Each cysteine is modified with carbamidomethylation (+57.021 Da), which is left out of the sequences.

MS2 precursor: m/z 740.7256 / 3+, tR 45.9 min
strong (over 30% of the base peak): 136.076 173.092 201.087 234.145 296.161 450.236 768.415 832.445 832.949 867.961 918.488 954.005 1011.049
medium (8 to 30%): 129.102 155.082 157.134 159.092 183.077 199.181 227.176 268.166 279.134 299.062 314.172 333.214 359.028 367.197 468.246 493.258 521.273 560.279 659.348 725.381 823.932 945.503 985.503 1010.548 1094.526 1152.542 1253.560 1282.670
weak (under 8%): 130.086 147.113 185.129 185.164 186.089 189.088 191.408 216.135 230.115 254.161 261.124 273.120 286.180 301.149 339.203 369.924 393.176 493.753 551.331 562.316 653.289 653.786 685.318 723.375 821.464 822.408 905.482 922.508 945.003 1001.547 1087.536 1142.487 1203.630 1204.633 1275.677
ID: EALATAQPRPVTPYYTQVSK, probability 0.99
Molecular formula: C100H158N26O31; Monoisotopic mass: 2219.1586 Da; Precursor error: -1.6 ppm; Bonds covered: 13 of 19; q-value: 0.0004
Fragment matches: 918.488 y16^2, 768.415 y13^2, 954.005 y17^2, 867.961 y15^2, 201.087 b2, 296.161 b3-H2O, 173.092 a2, 1011.049 y18^2 isotope, 832.949 y14^2 isotope, 832.445 y14^2, 234.145 y2, 136.076 immonium Y, 1010.548 y18^2, 985.503 y8, 183.077 b2-H2O, 333.214 y3, 314.172 b3, 468.246 b5-H2O, 493.258 y8^2, 367.197 b4-H2O, 1282.670 y11, 129.102 y1-H2O, 725.381 y6, 823.932 y14-NH3^2, 157.134 internal-AL-CO, 147.113 y1, 562.316 y5, 254.161 internal-PR, 945.003 y17-H2O^2, 1001.547 y18-H2O^2, 230.115 internal-TQ, 393.176 internal-YTQ, 551.331 internal-PRPVT, 261.124 internal-PY, 185.129 internal-AL, 301.149 internal-TAQ, 286.180 a3, 216.135 y2-H2O, 130.086 y1-NH3

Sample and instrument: Digest: trypsin. The instrument in this experiment was Q Exactive; ions were fragmented by HCD.